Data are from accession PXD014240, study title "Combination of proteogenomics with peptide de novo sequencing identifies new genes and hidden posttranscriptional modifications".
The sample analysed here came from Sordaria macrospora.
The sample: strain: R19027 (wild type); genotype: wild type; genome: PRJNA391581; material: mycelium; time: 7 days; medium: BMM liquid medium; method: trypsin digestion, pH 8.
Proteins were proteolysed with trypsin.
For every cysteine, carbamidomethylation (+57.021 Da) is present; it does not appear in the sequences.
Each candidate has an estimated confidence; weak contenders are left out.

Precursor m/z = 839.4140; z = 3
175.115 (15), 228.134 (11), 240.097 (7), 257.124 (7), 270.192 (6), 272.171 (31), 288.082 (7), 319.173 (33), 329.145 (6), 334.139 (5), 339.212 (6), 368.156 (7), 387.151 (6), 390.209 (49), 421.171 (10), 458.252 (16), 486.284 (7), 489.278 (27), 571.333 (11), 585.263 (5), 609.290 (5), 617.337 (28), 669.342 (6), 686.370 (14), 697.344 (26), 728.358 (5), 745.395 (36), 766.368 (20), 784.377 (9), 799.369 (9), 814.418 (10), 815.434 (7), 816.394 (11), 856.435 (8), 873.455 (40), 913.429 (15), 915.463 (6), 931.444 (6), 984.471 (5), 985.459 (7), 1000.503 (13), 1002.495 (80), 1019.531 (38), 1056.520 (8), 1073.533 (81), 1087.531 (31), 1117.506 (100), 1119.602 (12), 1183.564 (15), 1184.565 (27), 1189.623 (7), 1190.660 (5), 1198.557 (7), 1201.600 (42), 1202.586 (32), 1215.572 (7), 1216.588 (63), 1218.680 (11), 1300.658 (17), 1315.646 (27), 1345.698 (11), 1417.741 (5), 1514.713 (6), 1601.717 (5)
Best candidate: RLS[+79.9663]FISFADVVQAEQQQVAGSR - 0.98
Modifications: phosphorylation on S3
Chemical formula: C106H171N32O37P
Theoretical neutral mass: 2515.2221 Da
Error: -0.7 ppm
Cleavages seen: 14 of 21
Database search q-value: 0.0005
Source protein: Uncharacterized protein (SMACR_04373, A0A8S8ZHL8)
Residues: 235-256
Residues the ladder does not order: R1-L2, S3-I5, A8-D9, A13-E14, G20-R22
Matched peaks:
  319.173 y(3)
  390.209 y(4)
  489.278 y(5)
  617.337 y(6)
  745.395 y(7)
  873.455 y(8)
  1073.533 y(10)
  1201.600 y(11)
  1300.658 y(12)
  270.192 b(2)
  697.344 b(5)
  784.377 b(6)
  931.444 b(7)
  1117.506 b(9)
  1315.646 b(11)
  856.435 y(8)-NH3
  1184.565 y(11)-NH3
  339.212 b(3)-H3PO4
  486.284 b(4)-H3PO4
  766.368 b(6)-H2O
  913.429 b(7)-H2O
  984.471 b(8)-H2O
  985.459 b(8)-NH3
  1019.531 b(9)-H3PO4
  1198.557 b(10)-H2O
  228.134 int(VQ)
  257.124 int(QQ)
  329.145 int(QAE)
  334.139 int(FAD)
  421.171 int(SFAD)